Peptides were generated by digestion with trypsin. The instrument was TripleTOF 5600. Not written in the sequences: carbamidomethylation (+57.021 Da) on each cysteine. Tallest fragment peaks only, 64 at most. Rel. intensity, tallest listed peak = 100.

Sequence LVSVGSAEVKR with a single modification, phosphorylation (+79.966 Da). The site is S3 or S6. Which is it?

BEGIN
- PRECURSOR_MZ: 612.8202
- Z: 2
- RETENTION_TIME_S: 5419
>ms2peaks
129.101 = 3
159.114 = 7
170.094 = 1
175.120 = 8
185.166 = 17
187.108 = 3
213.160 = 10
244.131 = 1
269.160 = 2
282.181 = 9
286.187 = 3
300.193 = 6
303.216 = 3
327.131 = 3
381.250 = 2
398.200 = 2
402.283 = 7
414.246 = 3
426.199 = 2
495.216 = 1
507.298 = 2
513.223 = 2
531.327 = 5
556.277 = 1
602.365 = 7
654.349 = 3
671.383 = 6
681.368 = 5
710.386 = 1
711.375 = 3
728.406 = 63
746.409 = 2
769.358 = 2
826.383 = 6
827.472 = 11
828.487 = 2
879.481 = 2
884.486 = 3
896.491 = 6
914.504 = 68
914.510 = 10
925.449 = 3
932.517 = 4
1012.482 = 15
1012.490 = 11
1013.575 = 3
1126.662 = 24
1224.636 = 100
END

Site assignment: S6 (LVSVGS(ph)AEVKR). Fits S6, not S3: b3 at 300.193, y7 at 826.383 and y8 at 925.449.

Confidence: firm, 99%
Matched peaks:
* 159.114 = int. VS-CO
* 175.120 = y1
* 185.166 = a2
* 187.108 = int. VS
* 213.160 = b2
* 244.131 = int. SVG
* 282.181 = b3-H2O
* 286.187 = y2-NH3
* 300.193 = b3
* 303.216 = y2
* 381.250 = b4-H2O
* 402.283 = y3
* 414.246 = y8-H3PO4++
* 507.298 = y10-H3PO4++
* 531.327 = y4
* 556.277 = y10++
* 602.365 = y5
* 671.383 = y6-H3PO4
* 728.406 = y7-H3PO4
* 769.358 = y6
* 826.383 = y7
* 827.472 = y8-H3PO4
* 914.504 = y9-H3PO4
* 925.449 = y8
* 1012.482 = y9
* 1013.575 = y10-H3PO4
* 1224.636 = prec